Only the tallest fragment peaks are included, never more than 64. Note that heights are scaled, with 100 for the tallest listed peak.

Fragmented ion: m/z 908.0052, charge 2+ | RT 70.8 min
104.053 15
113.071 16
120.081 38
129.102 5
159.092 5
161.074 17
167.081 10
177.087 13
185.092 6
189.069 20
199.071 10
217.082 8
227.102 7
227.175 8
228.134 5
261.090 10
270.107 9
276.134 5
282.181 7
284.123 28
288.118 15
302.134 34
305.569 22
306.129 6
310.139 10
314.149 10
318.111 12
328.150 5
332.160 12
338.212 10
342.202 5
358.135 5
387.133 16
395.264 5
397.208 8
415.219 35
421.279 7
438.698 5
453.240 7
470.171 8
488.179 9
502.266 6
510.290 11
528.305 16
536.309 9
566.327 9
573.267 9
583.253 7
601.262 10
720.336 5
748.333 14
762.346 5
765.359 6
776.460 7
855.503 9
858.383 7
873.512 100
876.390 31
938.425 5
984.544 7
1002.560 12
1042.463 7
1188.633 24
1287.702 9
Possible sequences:
  DSVLLVWEPPIIDGGAK[Label:13C(6)]	99%
Modified residues: a heavy SILAC label on K17
Monoisotopic mass: 1813.9921 Da
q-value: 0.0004
Protein match: Titin (Ttn, A2ASS6)
Neutral mass: 1813.996 Da
Order not shown by the fragments: D1-V3, P10-I11, G14-K17
Fragment assignments: 159.09 W immonium | 227.10 int. EP | 227.18 int. LL | 284.12 b3-18 | 302.13 b3 | 338.21 y4 | 342.20 int. IID | 397.21 b4-18 | 415.22 b4 | 421.28 int. PPII | 453.24 y5 | 510.29 b5-18 | 528.31 b5 | 536.31 int. PPIID | 566.33 y6 | 776.46 y8 | 855.50 y9-18 | 873.51 y9 | 984.54 y10-18 | 1002.56 y10 | 1188.63 y11 | 1287.70 y12

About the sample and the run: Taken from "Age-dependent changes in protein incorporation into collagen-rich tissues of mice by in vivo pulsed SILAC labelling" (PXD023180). Sample species: Mus musculus. Experimental condition: treatment: pulsed SILAC heavy lysine diet. Protease used: trypsin. Fragmentation used: HCD.